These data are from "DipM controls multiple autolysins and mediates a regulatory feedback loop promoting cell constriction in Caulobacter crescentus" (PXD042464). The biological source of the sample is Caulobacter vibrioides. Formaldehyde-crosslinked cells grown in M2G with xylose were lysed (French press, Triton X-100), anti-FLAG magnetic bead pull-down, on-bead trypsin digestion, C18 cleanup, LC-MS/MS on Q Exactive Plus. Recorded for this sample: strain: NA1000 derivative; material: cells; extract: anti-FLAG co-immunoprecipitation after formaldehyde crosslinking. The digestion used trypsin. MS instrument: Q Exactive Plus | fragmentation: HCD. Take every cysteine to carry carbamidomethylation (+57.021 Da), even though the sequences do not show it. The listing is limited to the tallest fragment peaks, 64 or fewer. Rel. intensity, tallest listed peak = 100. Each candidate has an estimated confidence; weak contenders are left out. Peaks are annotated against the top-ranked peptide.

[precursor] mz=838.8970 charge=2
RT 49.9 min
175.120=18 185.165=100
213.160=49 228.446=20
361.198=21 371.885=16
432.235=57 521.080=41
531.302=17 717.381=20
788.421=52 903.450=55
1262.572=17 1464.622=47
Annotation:
ion	m/z
a(2)	185.165
y(3)	432.235
y(7)	903.450
y(6)	788.421
b(2)	213.160
y(13)	1464.622
y(2)	361.198
y(5)	717.381
y(1)	175.120
y(4)	531.302
y(11)	1262.572
Match: IVSDGNGMN[+0.9840]AWVAWR [0.90]; alternatively IVSDGN[+0.9840]GMNAWVAWR [0.10]
The site of the modification is ambiguous.
Modified residues: deamidation on N9
Calculated mass: 1675.7777 Da
Error: +1.1 ppm
Matched intensity: 85%
Bond coverage: 9 of 14
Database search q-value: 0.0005
Protein match: Lysozyme C (LYZ, P00698)
Taxon: Gallus gallus
Order not shown by the fragments: I1-V2, S3-D4, G5-M8